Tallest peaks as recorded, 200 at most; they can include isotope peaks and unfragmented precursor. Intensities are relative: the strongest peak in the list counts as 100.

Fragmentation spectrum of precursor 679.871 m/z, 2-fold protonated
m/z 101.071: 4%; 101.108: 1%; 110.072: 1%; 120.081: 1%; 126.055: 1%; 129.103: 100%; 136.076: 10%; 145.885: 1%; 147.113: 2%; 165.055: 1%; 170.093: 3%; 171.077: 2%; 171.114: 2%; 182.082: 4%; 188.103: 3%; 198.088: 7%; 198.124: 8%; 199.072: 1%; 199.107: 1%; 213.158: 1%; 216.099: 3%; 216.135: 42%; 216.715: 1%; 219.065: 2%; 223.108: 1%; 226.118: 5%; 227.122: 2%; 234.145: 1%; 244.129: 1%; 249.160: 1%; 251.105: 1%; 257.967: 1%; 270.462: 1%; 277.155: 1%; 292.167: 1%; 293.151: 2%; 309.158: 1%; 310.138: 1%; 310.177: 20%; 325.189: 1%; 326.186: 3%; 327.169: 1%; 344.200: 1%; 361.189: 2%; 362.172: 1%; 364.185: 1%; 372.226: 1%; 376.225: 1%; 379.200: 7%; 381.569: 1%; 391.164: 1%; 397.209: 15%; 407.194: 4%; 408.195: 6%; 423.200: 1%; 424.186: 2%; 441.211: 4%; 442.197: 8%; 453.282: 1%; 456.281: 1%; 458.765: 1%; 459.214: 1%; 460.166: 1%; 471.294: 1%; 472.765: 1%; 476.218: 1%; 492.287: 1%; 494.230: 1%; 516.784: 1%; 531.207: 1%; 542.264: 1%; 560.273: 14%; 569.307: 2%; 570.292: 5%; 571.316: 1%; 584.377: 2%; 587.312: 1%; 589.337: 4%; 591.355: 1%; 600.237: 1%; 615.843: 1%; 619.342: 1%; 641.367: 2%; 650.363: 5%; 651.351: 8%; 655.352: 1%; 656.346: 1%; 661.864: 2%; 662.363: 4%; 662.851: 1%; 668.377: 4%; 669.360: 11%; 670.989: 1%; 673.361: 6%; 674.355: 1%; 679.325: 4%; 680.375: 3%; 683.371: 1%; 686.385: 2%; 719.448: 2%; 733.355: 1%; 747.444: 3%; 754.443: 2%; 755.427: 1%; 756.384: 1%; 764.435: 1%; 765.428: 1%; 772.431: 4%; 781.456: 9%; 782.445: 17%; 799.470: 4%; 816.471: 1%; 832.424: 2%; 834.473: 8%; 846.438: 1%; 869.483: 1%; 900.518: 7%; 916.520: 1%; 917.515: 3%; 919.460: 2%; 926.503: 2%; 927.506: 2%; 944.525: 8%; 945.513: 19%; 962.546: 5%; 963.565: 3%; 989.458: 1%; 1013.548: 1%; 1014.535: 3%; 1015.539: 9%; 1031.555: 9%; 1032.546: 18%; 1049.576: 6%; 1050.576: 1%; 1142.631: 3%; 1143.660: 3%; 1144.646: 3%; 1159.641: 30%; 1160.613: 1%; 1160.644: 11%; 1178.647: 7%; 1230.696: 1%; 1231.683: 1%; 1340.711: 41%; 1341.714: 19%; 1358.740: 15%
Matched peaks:
| m/z | ion |
|---|---|
| 182.082 | y1 |
| 310.177 | y2 |
| 397.209 | y3 |
| 560.273 | y4 |
| 673.361 | y5 |
| 772.431 | y6 |
| 900.518 | y7 |
| 1015.539 | y8 |
| 1143.660 | y9 |
| 1230.696 | y10 |
| 615.843 | y10^2 |
| 216.099 | b2 |
| 344.200 | b3 |
| 459.214 | b4 |
| 587.312 | b5 |
| 686.385 | b6 |
| 799.470 | b7 |
| 962.546 | b8 |
| 1049.576 | b9 |
| 589.337 | b10^2 |
| 292.167 | y2-18 |
| 293.151 | y2-17 |
| 379.200 | y3-18 |
| 542.264 | y4-18 |
| 655.352 | y5-18 |
| 198.088 | b2-18 |
| 199.072 | b2-17 |
| 326.186 | b3-18 |
| 327.169 | b3-17 |
| 441.211 | b4-18 |
| 442.197 | b4-17 |
| 569.307 | b5-18 |
| 570.292 | b5-17 |
| 668.377 | b6-18 |
| 669.360 | b6-17 |
| 781.456 | b7-18 |
| 782.445 | b7-17 |
| 944.525 | b8-18 |
| 945.513 | b8-17 |
| 472.765 | b8-18^2 |
| 1031.555 | b9-18 |
| 1032.546 | b9-17 |
| 516.784 | b9-17^2 |
| 1159.641 | b10-18 |
| 1160.613 | b10-17 |
| 101.071 | a1 |
| 188.103 | a2 |
| 1358.740 | parent |
| 198.124 | internal-SK-18 |
| 216.135 | internal-SK |
| 223.108 | internal-YS-28 |
| 244.129 | internal-KD |
| 249.160 | internal-IY-28 |
| 251.105 | internal-YS |
| 277.155 | internal-IY |
| 364.185 | internal-IYS |
| 372.226 | internal-KDK |
| 376.225 | internal-VIY |
| 456.281 | internal-DKVI |
| 471.294 | internal-KDKV |
| 492.287 | internal-IYSK |
| 101.108 | imm. K |
| 136.076 | imm. Y |
| 1050.576 | b9 iso1 |
| 1160.644 | b10-18 iso1 |
Candidate: QSKDKVIYSKY
Posterior probability: 99%
PTMs: none; Elemental formula: C62H99N15O19; Calculated mass: 1357.7242 Da; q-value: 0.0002; Protein match: SNW domain-containing protein 1 (SNW1, Q13573)

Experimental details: The sample analysed here came from Homo sapiens. Sample details: extract: MHC class I immunoprecipitated peptides. Protease digestion: not performed. Recorded on orbitrap.